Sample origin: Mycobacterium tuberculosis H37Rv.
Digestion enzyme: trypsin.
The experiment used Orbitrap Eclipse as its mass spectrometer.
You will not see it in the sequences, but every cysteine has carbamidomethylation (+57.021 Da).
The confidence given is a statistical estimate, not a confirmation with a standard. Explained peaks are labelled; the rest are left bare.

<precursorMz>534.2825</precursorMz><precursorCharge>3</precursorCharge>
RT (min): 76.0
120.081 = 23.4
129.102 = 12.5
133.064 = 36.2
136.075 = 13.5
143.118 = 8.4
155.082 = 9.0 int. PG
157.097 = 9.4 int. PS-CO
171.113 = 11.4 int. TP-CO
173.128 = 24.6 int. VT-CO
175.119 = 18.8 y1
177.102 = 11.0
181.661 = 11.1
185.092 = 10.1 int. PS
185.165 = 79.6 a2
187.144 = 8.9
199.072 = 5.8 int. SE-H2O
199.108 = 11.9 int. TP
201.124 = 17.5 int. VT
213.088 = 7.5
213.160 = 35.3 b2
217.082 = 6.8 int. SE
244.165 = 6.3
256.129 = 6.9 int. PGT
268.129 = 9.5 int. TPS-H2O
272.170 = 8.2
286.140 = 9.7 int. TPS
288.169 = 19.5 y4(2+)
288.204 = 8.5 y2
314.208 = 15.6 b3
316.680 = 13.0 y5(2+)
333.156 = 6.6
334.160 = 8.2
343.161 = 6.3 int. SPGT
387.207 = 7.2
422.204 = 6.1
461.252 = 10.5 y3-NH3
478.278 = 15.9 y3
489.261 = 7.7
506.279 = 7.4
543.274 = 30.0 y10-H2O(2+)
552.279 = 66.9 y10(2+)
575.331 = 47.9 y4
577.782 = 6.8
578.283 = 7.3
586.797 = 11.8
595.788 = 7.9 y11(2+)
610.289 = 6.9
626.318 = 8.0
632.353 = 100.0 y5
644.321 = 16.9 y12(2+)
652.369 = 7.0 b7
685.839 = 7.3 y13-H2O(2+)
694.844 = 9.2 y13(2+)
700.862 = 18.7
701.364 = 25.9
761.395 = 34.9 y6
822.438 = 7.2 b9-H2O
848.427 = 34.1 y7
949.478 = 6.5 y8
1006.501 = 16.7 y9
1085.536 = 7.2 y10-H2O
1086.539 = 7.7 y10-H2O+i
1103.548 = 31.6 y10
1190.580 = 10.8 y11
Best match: LVTPSPGTSEGPW(+3.99)LR
How sure: 0.90
Elemental formula: C71H113N19O23
Calculated monoisotopic mass: 1599.8257 Da
Share of listed intensity explained: 75%
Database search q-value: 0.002
Organism: Mycobacterium tuberculosis
Observed mass: 1599.826 Da